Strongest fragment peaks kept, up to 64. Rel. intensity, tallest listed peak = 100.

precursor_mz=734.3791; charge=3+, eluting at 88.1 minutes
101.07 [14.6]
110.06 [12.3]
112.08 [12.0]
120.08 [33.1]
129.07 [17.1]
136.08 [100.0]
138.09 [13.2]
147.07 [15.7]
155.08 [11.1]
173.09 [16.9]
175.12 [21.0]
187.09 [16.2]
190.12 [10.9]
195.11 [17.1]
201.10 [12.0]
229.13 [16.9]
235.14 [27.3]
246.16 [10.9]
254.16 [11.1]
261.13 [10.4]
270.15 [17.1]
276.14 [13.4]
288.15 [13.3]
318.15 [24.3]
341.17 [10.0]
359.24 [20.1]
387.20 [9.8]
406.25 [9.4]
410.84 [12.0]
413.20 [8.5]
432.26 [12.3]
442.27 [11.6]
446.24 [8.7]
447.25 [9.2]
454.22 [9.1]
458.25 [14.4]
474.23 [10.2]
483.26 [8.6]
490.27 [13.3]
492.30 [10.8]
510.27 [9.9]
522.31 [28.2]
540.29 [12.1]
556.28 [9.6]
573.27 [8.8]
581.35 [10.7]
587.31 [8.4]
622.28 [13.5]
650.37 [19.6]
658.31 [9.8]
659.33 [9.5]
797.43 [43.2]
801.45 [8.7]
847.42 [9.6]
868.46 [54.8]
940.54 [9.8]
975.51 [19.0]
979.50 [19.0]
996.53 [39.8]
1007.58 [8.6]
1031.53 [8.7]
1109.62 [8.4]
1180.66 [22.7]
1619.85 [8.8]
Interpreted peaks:
y1	175.12
y2	246.16
y3	359.24
y4	522.31
y5	650.37
y6	797.43
y7	868.46
y8	996.53
y9	1109.62
y10	1180.66
b2	173.09
y8-NH3	979.50
b2-H2O	155.08
b3-H2O	318.15
b5-H2O	474.23
b6-H2O	587.31
internal FQ	276.14
imm Q	101.07
imm F	120.08
imm Y	136.08
Interpretation: ATYVGITDAEALQAFQYLAR (confidence 0.99)
Modified residues: none | Formula: C100H153N25O31 | Monoisotopic mass: 2200.1164 Da | Error: -0.4 ppm | Matched intensity: 50% | Bond coverage: 11 of 19 | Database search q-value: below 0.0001 | Source protein: Tryptophan synthase beta chain (trpB, P06561) | Location: 334-353 | Neutral mass: 2200.115 Da

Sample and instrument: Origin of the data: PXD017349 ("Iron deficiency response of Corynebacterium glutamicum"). This one is from Corynebacterium glutamicum ATCC 13032. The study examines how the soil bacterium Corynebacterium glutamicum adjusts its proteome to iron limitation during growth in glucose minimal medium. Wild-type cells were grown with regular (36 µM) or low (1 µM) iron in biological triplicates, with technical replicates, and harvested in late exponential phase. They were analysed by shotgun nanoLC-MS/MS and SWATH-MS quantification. Protein cleavage by trypsin. What were the spectra measured on? TripleTOF 6600.